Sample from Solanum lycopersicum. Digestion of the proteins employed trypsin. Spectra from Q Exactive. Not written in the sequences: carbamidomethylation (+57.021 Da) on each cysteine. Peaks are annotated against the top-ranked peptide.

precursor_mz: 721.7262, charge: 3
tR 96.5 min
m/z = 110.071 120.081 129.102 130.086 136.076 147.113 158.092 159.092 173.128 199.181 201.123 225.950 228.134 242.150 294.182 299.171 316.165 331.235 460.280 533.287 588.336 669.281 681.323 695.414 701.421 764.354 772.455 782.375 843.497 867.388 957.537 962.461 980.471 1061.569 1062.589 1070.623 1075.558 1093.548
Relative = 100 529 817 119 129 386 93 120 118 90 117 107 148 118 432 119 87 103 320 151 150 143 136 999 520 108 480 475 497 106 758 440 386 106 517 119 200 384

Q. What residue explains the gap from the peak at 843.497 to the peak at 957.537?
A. The match is asparagine (N): gap 114.040, residue mass 114.043.

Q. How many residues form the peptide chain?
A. Its length is 20 residues.

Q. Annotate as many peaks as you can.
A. 110.071 imm H | 129.102 y1-18 | 130.086 y1-17 | 147.113 y1 | 173.128 a2 | 201.123 b2 | 228.134 internal LN | 242.150 internal LQ | 299.171 internal LNA | 331.235 y3 | 460.280 y4 | 588.336 y5 | 681.323 b6 | 701.421 y6 | 764.354 b7-18 | 772.455 y7 | 782.375 b7 | 843.497 y8 | 957.537 y9 | 962.461 b9-18 | 980.471 b9 | 1070.623 y10 | 1075.558 b10-18 | 1093.548 b10

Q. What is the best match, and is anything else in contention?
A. LSDDLHTPTILNAALQEALK 0.99

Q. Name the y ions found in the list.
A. y1, y3, y4, y5, y6, y7, y8, y9 and y10.

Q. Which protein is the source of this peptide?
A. cysteine--tRNA ligase (A0A3Q7GDD1), residues 388 to 407.